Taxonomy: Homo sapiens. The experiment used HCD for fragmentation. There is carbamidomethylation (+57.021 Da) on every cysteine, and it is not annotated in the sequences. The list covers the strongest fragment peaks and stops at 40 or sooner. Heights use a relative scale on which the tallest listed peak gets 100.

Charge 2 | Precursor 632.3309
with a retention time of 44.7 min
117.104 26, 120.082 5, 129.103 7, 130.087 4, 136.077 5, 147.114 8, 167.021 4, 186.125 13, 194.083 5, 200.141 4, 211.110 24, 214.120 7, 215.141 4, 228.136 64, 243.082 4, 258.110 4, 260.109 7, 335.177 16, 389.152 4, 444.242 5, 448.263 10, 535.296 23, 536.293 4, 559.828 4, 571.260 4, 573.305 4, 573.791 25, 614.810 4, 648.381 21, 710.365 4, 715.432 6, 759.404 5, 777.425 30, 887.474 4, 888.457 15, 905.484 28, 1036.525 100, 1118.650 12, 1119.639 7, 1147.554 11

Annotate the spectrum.
147.114 y1; 335.177 y3; 448.263 y4; 535.296 y5; 648.381 y6; 777.425 y7; 905.484 y8; 1036.525 y9; 228.136 b2; 129.103 y1-H2O; 130.087 y1-NH3; 887.474 y8-H2O; 888.457 y8-NH3; 444.242 y8-H2O(2+); 1147.554 y10-NH3; 573.791 y10-H2O(2+); 211.110 b2-NH3; 200.141 a2; 258.110 int QE; 260.109 int QM; 389.152 int MQE

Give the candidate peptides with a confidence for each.
VQMQELSLGMK (secure, 99%)